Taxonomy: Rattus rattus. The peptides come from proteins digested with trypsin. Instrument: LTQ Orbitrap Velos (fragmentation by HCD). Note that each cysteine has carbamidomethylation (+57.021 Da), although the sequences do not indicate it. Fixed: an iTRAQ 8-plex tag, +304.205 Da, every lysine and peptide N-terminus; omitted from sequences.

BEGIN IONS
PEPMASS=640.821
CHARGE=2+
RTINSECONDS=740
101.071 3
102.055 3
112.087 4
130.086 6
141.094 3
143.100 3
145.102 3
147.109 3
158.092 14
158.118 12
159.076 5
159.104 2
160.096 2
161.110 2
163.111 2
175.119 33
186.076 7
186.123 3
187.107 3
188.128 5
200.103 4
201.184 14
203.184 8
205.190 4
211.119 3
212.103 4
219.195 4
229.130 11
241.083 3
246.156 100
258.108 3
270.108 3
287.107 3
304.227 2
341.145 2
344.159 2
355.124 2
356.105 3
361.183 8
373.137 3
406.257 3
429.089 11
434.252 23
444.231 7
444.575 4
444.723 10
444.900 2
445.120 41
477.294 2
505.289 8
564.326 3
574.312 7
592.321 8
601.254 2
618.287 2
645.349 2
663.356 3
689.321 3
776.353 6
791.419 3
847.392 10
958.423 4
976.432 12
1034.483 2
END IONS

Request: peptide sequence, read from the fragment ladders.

The neutral mass of the precursor (m/z 640.821, 2+) is 1279.627 Da.

For the y series, read from the C-terminus and start from water plus a proton (19.018):
y1 175.119: +156.101 = R
y2 246.156: +71.037 = A
y3 361.183: +115.027 = D
y5 618.287: +257.104 = a gap (could be A + W, or E + Q, in either order)
y6 689.321: +71.034 = A
y7 776.353: +87.032 = S
y8 847.392: +71.039 = A
From: last y ion; to: whole peptide (MH+); difference: 433.24 = E with the terminal +304.21

b ladder as read from the N-terminus, with a proton (1.007) as the base:
b1 434.252: +433.245 = E with the terminal +304.21
b2 505.289: +71.037 = A
b3 592.321: +87.032 = S
b4 663.356: +71.035 = A
b5 791.419: +128.063 = Q

Joining the ladders at b 791.419 and y 361.183: 129.04 = E

Calculated mass 1279.631 Da; matched peptide EASAQEDAR.

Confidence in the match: very high, 99%
Assignments:
  175.12 y1 +R
  246.16 y2 +A
  361.18 y3 +D
  618.29 y5 +QE
  689.32 y6 +A
  776.35 y7 +S
  847.39 y8 +A
  434.25 b1 +E
  505.29 b2 +A
  592.32 b3 +S
  663.36 b4 +A
  791.42 b5 +Q
  158.09 y1-NH3
  229.13 y2-NH3
  344.16 y3-NH3
  601.25 y5-NH3
  574.31 b3-H2O
  645.35 b4-H2O
  406.26 a1
  477.29 a2
  564.33 a3
  159.08 AS internal
  200.10 AQ internal
  258.11 QE internal
  355.12 QED-H2O internal
  373.14 QED internal
  101.07 Imm-Q
  102.06 Imm-E
  112.09 Imm-R-NH3